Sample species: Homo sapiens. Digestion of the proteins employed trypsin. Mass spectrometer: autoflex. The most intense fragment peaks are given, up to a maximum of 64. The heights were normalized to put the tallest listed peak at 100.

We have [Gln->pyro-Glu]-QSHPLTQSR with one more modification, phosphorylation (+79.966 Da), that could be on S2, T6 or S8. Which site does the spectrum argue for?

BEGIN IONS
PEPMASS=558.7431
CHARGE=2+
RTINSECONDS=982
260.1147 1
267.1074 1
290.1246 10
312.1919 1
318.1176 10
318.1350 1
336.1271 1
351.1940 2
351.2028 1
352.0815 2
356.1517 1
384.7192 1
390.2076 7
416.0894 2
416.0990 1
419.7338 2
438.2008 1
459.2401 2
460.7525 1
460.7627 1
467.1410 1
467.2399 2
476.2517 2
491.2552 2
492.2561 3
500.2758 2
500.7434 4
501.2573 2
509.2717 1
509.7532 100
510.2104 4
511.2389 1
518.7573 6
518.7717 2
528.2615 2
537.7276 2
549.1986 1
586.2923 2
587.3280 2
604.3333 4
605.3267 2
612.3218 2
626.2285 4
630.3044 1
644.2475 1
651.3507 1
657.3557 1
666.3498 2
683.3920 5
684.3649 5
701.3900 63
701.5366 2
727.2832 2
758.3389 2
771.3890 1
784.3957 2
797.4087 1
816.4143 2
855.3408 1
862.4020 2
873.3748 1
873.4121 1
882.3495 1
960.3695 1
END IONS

Agreement with y5 at 604.3333, b5 at 626.2285 and y6 at 701.3900 is found for S2 but not for T6. The observation of y3 at 390.2076, y5 at 604.3333 and y6 at 701.3900 is consistent with S2 and inconsistent with S8. With the modification at S2, the peptide reads [Gln->pyro-Glu]-QS[Phospho]HPLTQSR.

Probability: 99%
Peak labels: y3 = 390.2076; y4 = 491.2552; y5 = 604.3333; y6 = 701.3900; y6^2+ = 351.2028; y7^2+ = 419.7338; b3 = 416.0990; b5 = 626.2285; b6 = 727.2832; b7 = 855.3408; y6-H2O = 683.3920; y6-NH3 = 684.3649; b3-H3PO4 = 318.1176; b5-H3PO4 = 528.2615; p-H3PO4^2+ = 509.7532; internal PLT = 312.1919